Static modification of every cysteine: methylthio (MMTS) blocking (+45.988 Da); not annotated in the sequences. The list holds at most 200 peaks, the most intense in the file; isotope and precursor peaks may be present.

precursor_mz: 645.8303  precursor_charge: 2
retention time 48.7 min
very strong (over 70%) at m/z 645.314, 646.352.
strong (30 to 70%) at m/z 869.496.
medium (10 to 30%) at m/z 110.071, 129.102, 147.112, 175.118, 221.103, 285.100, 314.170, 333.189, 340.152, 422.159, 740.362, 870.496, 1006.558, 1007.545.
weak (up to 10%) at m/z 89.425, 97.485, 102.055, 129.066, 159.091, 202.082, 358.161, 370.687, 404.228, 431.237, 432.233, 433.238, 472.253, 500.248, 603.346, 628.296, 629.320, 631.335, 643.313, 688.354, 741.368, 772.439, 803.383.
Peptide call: M[Oxidation]HHPLHSLFR
Probability correct: 90%
Modifications: oxidation on M1 | Molecular formula: C58H87N19O13S | Calculated monoisotopic mass: 1289.6451 Da | Intensity explained: 31% | Bonds covered: 4 of 9 | Neutral mass: 1289.646 Da
Matched peaks: imm. H = 110.07, y1 = 175.12, b2-CH4SO = 221.10, b2 = 285.10, b3-CH4SO = 358.16, b3 = 422.16, y6 = 772.44, y7 = 869.50, y7 M+1 = 870.50, y8 = 1006.56

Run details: The sample was sourced from Saccharomyces cerevisiae. Experimental condition: material: whole cell lysate, affinity pulldown eluate; medium: YPD; time: mid-exponential phase. Enzyme used for proteolysis: trypsin. The peptides were measured on Q Exactive.